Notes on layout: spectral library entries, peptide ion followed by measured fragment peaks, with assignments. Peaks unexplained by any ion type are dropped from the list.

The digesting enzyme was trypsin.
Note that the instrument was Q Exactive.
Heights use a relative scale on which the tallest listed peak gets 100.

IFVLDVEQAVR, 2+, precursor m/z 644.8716
<peaks>
261.160 100 [b2]
929.506 87 [y8]
233.165 87 [a2]
1028.576 77 [y9]
816.422 71 [y7]
701.395 41 [y6]
602.326 22 [y5]
360.229 22 [b3]
175.119 19 [y1]
473.283 15 [y4]
1175.644 14 [y10]
185.165 13 [int VL-CO]
219.150 12 [int FV-CO]
247.144 9 [int FV]
328.187 8 [int VLD]
201.124 8 [int LD-CO]
213.160 8 [int VL]
229.118 6 [int LD]
345.224 5 [y3]
171.113 4 [int AV]
274.188 4 [y2]
475.255 3 [int FVLD]
799.395 3 [y7-NH3]
357.177 3 [int VEQ]
158.093 3 [y1-NH3]
187.108 3 [int DV-CO]
428.216 3 [int VEQA]
299.172 3 [int QAV]
456.257 2 [y4-NH3]
457.231 2 [int LDVE]
215.103 2 [int DV]
588.339 1 [b5]
240.098 1 [int EQ-H2O]
258.110 1 [int EQ]
344.145 1 [int DVE]
</peaks>
Estimated confidence: confident, 99%

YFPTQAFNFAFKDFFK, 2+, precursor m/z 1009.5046
<peaks>
283.144 100 [a2]
854.432 63 [y14²⁺]
1310.660 57 [y10]
1381.698 52 [y11]
327.167 48 [int PTQ]
309.156 46 [int PTQ-H2O]
398.205 42 [int PTQA]
1707.858 41 [y14]
1163.591 40 [y9]
902.478 34 [y7]
311.139 34 [b2]
294.182 31 [y2]
441.251 30 [y3]
556.277 30 [y4]
831.441 29 [y6]
684.373 27 [y5]
1049.550 27 [y8]
171.113 26 [int PT-CO]
199.108 24 [int PT]
1610.802 20 [y13]
1492.735 16 [y12-NH3]
1509.755 15 [y12]
181.098 15 [int PT-H2O]
545.275 14 [int PTQAF]
333.156 13 [int AFN]
845.923 13 [y14-NH3²⁺]
262.118 13 [int FN]
805.906 12 [y13²⁺]
230.114 12 [int TQ]
747.368 11 [y12-NH3²⁺+i]
755.384 11 [y12²⁺]
746.873 11 [y12-NH3²⁺]
301.151 10 [int TQA]
276.172 10 [y2-H2O]
659.313 10 [int PTQAFN]
538.265 10 [y4-H2O]
200.103 9 [int QA]
927.967 8 [y15²⁺]
480.224 8 [int AFNF]
391.200 8 [int FKD]
845.431 8 [y14-H2O²⁺]
1146.563 7 [y9-NH3]
708.341 6 [b6]
277.154 6 [y2-NH3]
1364.680 6 [y11-NH3]
1293.634 6 [y10-NH3]
746.380 6 [y12-H2O²⁺]
1690.844 6 [y14-NH3]
347.173 5 [int QAF]
409.185 5 [int FNF]
212.104 5 [int TQ-H2O]
380.196 5 [a3]
</peaks>
Estimated confidence: confident, 99%